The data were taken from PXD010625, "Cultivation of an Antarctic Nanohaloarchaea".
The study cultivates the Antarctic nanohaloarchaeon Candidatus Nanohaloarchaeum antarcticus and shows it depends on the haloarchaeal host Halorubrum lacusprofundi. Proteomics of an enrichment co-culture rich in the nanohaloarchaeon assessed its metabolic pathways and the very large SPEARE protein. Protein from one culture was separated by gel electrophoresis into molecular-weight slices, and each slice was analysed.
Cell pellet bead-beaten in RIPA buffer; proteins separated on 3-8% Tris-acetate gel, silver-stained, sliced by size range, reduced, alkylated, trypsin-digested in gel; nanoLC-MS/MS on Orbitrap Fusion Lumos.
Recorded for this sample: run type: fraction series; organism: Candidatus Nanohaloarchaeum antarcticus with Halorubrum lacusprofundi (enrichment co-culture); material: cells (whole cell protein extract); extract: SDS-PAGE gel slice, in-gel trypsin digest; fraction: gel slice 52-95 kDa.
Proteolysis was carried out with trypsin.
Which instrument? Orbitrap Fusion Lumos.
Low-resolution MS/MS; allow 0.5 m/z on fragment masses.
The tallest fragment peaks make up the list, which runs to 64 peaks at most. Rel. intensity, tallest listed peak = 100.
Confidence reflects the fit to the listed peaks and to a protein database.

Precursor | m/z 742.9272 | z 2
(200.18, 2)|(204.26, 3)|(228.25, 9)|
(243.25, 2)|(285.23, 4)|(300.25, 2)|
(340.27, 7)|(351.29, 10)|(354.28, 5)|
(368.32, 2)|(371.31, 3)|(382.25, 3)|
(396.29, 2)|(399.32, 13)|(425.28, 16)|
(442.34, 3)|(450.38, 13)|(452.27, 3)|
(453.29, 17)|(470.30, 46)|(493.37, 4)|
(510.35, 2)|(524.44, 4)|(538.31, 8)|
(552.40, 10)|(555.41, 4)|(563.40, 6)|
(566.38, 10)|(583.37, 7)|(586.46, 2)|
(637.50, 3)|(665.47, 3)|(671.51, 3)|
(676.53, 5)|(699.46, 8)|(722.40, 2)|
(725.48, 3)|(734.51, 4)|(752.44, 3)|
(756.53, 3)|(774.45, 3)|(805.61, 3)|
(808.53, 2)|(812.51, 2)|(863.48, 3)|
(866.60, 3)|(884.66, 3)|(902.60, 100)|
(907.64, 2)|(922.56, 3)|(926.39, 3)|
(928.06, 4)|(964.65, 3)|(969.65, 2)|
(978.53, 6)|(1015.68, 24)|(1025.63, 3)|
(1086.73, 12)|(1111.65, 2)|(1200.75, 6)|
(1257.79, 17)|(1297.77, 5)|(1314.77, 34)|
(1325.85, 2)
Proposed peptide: (cam)-LGGNALPELIVFGK (80%)
Observed mass: 1483.840 Da
Peak labels:
902.60	y8
470.30	b5
1314.77	y13
1015.68	y9
453.29	b5-NH3
1257.79	y12
450.38	y4
399.32	b4
1086.73	y10
351.29	y3
566.38	b6-NH3
228.25	b2
583.37	b6
1200.75	y11
563.40	y5
676.53	y6
1297.77	y13-NH3
285.23	b3
555.41	a6
442.34	a5
884.66	y8-H2O
805.61	y7
452.27	b5-H2O
204.26	y2
922.56	b9
382.25	b4-NH3
371.31	a4
200.18	a2